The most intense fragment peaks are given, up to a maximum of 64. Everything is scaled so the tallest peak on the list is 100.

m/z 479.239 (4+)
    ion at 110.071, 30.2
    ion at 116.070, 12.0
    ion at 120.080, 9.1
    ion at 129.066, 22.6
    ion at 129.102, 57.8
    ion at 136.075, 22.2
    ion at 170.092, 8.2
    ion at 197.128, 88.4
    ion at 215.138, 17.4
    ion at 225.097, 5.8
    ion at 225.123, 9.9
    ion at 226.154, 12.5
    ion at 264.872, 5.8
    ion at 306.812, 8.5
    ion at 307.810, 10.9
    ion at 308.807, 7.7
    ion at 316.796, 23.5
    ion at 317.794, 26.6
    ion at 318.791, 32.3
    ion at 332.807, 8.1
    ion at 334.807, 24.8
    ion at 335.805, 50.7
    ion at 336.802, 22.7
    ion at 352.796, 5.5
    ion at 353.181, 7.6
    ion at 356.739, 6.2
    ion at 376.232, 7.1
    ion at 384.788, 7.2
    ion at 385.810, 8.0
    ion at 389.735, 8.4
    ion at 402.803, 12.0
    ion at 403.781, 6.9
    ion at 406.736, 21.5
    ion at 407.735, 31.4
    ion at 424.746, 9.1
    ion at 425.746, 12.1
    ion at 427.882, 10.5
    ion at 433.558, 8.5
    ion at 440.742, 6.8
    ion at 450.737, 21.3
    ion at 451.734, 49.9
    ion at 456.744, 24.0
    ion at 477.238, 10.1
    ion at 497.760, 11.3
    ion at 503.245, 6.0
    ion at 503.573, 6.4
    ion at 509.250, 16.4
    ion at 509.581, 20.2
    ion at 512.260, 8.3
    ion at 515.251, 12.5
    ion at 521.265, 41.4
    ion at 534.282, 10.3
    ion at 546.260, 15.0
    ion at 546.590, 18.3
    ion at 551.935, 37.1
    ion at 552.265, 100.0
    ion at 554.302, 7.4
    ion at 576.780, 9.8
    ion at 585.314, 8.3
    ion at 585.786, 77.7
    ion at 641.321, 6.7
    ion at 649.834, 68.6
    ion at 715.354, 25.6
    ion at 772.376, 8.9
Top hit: EIQNMKEEMARHLRE (confidence 99%)
Mods: none
Elemental formula: C78H132N26O26S2
Monoisotopic mass: 1912.9248 Da
Backbone bonds with an ion: 7 of 14
Organism: Homo sapiens
Observed mass: 1912.927 Da
Interpreted peaks:
m/z 110.071: imm(H)
m/z 215.138: a2
m/z 225.123: b2-H2O
m/z 353.181: b3-H2O
m/z 433.558: y10 3+
m/z 456.744: y7 2+
m/z 477.238: y11 3+
m/z 512.260: y8-H2O 2+
m/z 515.251: y12 3+
m/z 521.265: y8 2+
m/z 554.302: y4
m/z 576.780: y9-H2O 2+
m/z 585.786: y9 2+
m/z 641.321: y10-NH3 2+
m/z 649.834: y10 2+
m/z 715.354: y11 2+
m/z 772.376: y12 2+

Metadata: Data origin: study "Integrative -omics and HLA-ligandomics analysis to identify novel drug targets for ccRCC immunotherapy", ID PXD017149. The sample was prepared from Homo sapiens. Conditions of this sample: material: tumor tissue; clinical group: clear cell renal cell carcinoma; extract: HLA class II peptides (Tü39 and L243 immunoprecipitation). Proteolytic digestion was not part of the sample preparation. Instrument: LTQ Orbitrap (fragmentation by HCD).